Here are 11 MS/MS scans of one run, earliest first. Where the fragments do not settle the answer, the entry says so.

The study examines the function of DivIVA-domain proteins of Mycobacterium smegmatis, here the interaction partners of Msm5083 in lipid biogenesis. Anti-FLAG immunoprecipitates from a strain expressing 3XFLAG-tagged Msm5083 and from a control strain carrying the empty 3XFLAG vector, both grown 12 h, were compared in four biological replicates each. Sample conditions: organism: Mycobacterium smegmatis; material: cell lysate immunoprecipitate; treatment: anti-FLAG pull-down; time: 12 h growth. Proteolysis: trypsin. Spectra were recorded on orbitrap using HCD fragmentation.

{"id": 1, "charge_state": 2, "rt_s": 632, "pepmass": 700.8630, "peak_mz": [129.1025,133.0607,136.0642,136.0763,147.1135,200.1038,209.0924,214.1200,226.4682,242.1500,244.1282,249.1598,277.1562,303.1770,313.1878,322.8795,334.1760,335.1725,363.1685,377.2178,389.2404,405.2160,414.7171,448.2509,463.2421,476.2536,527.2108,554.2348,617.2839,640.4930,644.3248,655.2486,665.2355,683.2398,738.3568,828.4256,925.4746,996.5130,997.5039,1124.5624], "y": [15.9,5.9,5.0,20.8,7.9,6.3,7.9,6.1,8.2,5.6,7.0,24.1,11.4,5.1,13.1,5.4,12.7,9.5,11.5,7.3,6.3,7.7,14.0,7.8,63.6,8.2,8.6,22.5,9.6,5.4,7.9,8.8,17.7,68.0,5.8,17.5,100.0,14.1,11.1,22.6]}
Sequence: YIGAAPPAGHGPHR [0.90]
Assignments: 136.0763 = imm(Y), 200.1038 = internal GAA, 242.1500 = internal IGA, 249.1598 = a2, 277.1562 = b2, 313.1878 = internal IGAA, 334.1760 = b3, 377.2178 = a4, 405.2160 = b4, 414.7171 = y8^2+, 463.2421 = y9^2+, 476.2536 = b5, 828.4256 = y8, 925.4746 = y9, 996.5130 = y10, 1124.5624 = y12

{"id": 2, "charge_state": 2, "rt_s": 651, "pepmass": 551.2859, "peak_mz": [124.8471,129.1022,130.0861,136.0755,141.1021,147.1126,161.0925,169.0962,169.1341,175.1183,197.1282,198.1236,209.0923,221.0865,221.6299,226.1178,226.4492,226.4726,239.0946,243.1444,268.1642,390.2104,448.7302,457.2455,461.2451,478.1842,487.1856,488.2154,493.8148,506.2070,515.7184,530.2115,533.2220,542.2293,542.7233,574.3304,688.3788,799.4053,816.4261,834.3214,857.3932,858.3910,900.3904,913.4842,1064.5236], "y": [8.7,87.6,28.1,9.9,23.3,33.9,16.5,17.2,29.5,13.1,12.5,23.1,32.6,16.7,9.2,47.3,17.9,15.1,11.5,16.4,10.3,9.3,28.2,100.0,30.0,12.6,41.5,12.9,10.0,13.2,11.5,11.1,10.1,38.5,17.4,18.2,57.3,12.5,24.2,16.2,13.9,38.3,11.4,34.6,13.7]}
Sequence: TSPQNLASQR [0.99]
Assignments: 161.0925 = a2, 175.1183 = y1, 390.2104 = y3, 448.7302 = y8-17^2+, 457.2455 = y8^2+, 461.2451 = y4, 574.3304 = y5, 688.3788 = y6, 799.4053 = b8, 816.4261 = y7, 913.4842 = y8

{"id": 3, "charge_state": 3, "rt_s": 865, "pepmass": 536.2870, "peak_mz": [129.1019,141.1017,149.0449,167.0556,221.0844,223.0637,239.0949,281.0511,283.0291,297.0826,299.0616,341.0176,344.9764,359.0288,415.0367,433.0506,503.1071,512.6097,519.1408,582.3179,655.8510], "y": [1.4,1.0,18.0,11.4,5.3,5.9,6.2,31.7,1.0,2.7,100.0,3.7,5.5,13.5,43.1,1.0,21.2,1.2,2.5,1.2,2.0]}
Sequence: APQFTGGGTVHGPKPR [0.60]
Assignments: 141.1017 = a2, 512.6097 = y15^3+, 582.3179 = y12^2+, 655.8510 = y13^2+

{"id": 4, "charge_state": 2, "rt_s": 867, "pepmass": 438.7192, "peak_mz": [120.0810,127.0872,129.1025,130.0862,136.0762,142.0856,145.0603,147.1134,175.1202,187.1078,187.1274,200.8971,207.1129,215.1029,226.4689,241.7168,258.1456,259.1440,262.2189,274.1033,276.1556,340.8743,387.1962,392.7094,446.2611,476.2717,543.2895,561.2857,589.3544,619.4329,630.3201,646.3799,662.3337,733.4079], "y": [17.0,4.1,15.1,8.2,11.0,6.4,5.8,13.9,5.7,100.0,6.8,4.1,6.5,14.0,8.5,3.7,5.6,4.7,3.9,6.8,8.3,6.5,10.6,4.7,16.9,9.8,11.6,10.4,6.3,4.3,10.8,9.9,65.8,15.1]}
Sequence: DVTDGLEK [0.98]
Assignments: 129.1025 = y1-18, 130.0862 = y1-17, 147.1134 = y1, 187.1078 = a2, 215.1029 = b2, 258.1456 = y2-18, 274.1033 = internal TDG, 276.1556 = y2, 446.2611 = y4, 561.2857 = y5, 662.3337 = y6

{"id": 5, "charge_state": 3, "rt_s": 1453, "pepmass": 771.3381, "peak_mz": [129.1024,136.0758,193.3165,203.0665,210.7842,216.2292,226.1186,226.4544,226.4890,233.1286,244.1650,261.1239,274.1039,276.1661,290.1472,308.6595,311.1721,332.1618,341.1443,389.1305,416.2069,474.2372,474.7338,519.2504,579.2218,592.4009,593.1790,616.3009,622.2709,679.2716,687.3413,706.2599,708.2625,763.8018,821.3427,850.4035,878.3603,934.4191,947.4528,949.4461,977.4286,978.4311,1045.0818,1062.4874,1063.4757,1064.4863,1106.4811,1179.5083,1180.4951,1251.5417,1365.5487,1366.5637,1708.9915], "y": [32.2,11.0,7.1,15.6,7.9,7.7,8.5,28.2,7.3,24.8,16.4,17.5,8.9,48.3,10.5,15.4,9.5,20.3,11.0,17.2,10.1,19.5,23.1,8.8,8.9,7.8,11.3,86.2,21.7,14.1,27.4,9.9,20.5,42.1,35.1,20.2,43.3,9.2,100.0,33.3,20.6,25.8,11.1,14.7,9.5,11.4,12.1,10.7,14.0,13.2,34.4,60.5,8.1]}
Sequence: YRDEDAAGVSDADPYAPGADTR [0.99]
Assignments: 136.0758 = imm(Y), 203.0665 = internal SD, 226.1186 = internal APG, 233.1286 = internal PY-28, 261.1239 = internal PY, 274.1039 = internal SDA, 276.1661 = y2, 308.6595 = y6^2+, 332.1618 = internal PYA, 341.1443 = internal PGAD, 389.1305 = internal SDAD, 474.2372 = y9^2+, 519.2504 = y5, 616.3009 = y6, 679.2716 = b5, 687.3413 = y7, 821.3427 = b7, 850.4035 = y8, 878.3603 = b8, 947.4528 = y9, 977.4286 = b9, 1062.4874 = y10, 1179.5083 = b11, 1365.5487 = b13

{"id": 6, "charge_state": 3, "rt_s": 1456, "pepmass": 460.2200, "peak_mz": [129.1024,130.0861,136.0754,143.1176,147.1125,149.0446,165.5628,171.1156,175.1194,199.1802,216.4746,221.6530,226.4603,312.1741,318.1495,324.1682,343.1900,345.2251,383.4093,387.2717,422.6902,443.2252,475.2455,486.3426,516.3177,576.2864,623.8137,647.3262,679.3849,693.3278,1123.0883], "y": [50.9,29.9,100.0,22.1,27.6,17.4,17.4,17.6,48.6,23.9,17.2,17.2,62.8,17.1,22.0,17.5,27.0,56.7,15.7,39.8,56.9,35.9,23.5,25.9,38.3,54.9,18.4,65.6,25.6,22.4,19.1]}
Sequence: M(ox)GLADEVATYHR [0.99]
Assignments: 136.0754 = imm(Y), 175.1194 = y1, 312.1741 = y2, 318.1495 = b3, 324.1682 = y5^2+, 475.2455 = y3, 576.2864 = y4, 647.3262 = y5

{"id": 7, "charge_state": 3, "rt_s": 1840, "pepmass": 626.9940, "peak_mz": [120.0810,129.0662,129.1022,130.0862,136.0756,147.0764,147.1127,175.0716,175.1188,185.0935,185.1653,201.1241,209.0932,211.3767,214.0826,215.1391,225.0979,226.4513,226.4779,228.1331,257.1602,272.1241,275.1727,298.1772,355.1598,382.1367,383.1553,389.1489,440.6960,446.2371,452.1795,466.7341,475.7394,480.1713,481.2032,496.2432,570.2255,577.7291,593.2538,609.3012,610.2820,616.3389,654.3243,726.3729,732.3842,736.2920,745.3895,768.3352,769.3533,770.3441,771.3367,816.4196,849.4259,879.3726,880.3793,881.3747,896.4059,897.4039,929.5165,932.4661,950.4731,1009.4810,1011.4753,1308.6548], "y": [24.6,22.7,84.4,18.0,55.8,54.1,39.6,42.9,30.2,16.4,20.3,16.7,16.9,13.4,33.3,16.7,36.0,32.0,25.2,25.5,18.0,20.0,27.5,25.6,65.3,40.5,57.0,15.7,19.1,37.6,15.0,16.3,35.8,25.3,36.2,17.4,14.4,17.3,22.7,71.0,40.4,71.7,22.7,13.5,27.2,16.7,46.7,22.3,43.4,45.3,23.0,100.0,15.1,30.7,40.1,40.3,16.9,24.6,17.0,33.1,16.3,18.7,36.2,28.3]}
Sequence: SHPLQGTQTLAEGIAAER [0.90]
Assignments: 175.1188 = y1, 225.0979 = b2, 272.1241 = internal AAE, 446.2371 = y4, 466.7341 = b9-18^2+, 475.7394 = b9^2+, 616.3389 = y6, 745.3895 = y7, 816.4196 = y8, 849.4259 = b8, 929.5165 = y9, 932.4661 = b9-18, 950.4731 = b9

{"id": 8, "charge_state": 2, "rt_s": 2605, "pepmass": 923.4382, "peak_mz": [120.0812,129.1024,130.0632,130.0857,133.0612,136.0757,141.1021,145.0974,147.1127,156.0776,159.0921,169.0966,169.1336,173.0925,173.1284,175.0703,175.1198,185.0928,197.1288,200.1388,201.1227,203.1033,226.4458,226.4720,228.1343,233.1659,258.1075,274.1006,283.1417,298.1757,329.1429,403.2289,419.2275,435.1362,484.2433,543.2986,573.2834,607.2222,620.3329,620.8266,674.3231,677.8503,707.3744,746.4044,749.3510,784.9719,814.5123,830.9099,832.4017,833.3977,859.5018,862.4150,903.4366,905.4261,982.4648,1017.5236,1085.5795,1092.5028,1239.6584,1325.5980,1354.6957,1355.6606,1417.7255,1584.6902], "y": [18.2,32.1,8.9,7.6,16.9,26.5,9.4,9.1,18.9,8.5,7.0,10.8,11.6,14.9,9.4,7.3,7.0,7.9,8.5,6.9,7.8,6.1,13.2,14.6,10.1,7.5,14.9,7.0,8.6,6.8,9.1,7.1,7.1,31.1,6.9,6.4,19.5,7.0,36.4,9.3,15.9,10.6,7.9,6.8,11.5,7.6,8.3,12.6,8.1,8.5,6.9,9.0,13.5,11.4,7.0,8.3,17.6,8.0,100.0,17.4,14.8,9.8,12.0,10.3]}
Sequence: TAMGMDPGPELETLAGQK [0.90]
Assignments: 129.1024 = y1-18, 130.0857 = y1-17, 145.0974 = a2, 147.1127 = y1, 173.0925 = b2, 403.2289 = y4, 435.1362 = internal MGMD, 543.2986 = y10^2+, 607.2222 = b6, 620.3329 = y12^2+, 677.8503 = y13^2+, 746.4044 = y7, 859.5018 = y8, 1085.5795 = y10, 1239.6584 = y12, 1354.6957 = y13
Probably co-isolated: AADAVSEALLASATPVDDK [z=2] - 258.1075 = b3, 329.1429 = b4, 832.4017 = y8, 903.4366 = y9

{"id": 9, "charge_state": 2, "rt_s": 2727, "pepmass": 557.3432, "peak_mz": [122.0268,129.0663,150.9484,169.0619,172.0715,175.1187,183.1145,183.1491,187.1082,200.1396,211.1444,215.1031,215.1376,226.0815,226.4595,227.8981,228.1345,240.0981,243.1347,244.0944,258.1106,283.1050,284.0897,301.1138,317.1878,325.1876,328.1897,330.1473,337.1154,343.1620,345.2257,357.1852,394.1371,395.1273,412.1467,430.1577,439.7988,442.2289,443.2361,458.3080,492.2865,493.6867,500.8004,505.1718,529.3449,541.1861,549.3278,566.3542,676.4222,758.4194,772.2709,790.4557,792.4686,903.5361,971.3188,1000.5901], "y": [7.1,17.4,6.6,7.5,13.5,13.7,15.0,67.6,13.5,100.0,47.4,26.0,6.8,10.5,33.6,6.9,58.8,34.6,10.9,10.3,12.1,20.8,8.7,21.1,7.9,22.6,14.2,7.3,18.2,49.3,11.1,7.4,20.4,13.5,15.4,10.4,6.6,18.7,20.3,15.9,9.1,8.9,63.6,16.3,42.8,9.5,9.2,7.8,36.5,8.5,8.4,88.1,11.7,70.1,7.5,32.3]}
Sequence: IPLNFAIVAR [0.99]
Assignments: 175.1187 = y1, 183.1491 = a2, 211.1444 = b2, 325.1876 = internal PLN, 345.2257 = y3, 458.3080 = y4, 492.2865 = y9-17^2+, 500.8004 = y9^2+, 529.3449 = y5, 790.4557 = y7, 903.5361 = y8, 1000.5901 = y9

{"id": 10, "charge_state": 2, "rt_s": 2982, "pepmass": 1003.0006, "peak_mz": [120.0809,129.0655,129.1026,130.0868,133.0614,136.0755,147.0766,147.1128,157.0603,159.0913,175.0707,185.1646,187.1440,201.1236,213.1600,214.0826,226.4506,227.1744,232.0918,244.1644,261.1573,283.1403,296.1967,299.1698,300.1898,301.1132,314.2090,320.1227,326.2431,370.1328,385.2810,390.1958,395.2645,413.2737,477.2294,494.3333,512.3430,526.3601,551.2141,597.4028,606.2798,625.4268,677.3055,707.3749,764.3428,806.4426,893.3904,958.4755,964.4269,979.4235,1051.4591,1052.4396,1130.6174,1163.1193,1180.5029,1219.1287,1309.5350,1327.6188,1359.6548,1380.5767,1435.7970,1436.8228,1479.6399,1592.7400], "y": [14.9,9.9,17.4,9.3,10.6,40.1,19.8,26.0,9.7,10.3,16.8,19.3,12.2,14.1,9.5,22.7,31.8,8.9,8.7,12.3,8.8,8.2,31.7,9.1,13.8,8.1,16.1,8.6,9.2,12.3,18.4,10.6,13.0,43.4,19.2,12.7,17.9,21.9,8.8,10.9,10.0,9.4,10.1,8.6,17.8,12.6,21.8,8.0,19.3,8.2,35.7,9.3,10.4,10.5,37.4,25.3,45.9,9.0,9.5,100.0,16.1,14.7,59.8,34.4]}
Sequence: ISLVLVAEESAESAESAGDK [0.99]
Assignments: 129.0655 = internal AG, 129.1026 = y1-18, 130.0868 = y1-17, 147.1128 = y1, 185.1646 = internal LV-28, 201.1236 = b2, 213.1600 = internal LV, 296.1967 = b3-18, 300.1898 = internal SLV, 314.2090 = b3, 326.2431 = internal LVL, 385.2810 = a4, 390.1958 = y4, 395.2645 = b4-18, 413.2737 = b4, 477.2294 = y5, 526.3601 = b5, 606.2798 = y6, 625.4268 = b6, 677.3055 = y7, 764.3428 = y8, 893.3904 = y9, 964.4269 = y10, 1051.4591 = y11, 1180.5029 = y12, 1309.5350 = y13, 1380.5767 = y14, 1479.6399 = y15, 1592.7400 = y16

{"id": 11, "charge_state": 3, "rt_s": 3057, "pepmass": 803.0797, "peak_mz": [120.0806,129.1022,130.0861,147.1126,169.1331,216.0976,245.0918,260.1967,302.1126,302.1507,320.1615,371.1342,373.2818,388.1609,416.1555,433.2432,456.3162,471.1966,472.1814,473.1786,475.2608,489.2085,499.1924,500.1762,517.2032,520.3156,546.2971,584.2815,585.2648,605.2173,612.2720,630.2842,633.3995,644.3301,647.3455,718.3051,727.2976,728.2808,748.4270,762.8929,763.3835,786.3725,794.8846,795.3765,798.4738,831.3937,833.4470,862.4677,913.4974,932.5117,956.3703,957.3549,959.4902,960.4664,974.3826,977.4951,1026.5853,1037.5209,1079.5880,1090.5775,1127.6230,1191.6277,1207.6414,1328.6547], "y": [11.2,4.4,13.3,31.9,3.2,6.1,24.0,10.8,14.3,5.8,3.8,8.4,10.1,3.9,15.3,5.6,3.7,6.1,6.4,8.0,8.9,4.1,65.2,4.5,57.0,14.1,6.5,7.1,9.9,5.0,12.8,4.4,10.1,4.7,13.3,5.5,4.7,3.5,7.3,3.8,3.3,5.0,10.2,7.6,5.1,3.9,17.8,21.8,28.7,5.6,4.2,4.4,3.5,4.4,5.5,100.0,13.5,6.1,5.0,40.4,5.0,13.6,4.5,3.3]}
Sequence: ATFIVDPNNEVQFVSVTAGSVGR [0.90]
Assignments: 120.0806 = imm(F), 302.1507 = b3-18, 320.1615 = b3, 433.2432 = b4, 475.2608 = y5, 546.2971 = y6, 647.3455 = b6, 833.4470 = y9, 932.5117 = y10, 1079.5880 = y11, 1207.6414 = y12, 1328.6547 = b12